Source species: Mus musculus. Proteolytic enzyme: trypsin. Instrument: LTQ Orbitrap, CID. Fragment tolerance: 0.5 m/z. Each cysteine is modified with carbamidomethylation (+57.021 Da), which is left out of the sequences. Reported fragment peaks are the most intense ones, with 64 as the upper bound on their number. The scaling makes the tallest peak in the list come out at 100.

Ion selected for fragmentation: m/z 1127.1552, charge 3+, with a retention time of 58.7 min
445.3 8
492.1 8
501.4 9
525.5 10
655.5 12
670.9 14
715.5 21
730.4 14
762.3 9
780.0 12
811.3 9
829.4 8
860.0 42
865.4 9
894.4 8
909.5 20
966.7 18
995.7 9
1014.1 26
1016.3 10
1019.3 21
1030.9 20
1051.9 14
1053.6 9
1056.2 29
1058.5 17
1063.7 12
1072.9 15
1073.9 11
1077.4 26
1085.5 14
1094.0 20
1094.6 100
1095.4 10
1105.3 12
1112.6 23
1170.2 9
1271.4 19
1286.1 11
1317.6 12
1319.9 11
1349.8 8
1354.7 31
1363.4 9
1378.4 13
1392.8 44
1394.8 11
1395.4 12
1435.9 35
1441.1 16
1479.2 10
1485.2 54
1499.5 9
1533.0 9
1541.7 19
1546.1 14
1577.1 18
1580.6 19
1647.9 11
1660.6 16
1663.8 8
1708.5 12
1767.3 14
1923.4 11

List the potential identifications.
LLALSNES[Phospho]DS[Phospho]EENVCEAELDTDLFPRPR
Probability correct: 0.90
Close rivals: LLALS[Phospho]NES[Phospho]DSEENVCEAELDTDLFPRPR - 0.05
Same sequence; the site is what is uncertain.

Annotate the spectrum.
1094.6,p-H3PO4(3+)
1485.2,y24(2+)
1392.8,y23-H3PO4(2+)
860.0,y14(2+)
1435.9,y24-H3PO4(2+)
1354.7,b23(2+)
715.5,y12(2+)
1030.9,y17(2+)
909.5,y15(2+)
1541.7,y25(2+) or y13-NH3
966.7,y16(2+)
1577.1,y26(2+)
1051.9,y26(3+)
780.0,y13(2+)
1319.9,y21(2+)
525.5,y4
1170.2,y19-H2O(2+)
501.4,y8(2+)
492.1,y8-H2O(2+)

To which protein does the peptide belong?
DDB1- and CUL4-associated factor 5 (Dcaf5, Q80T85), residues 524 to 551.

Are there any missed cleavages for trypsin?
No site was missed.

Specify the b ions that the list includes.
b23.

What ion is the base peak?
m/z 1094.6 is due to p-H3PO4(3+), that is, the whole peptide after loss of phosphoric acid.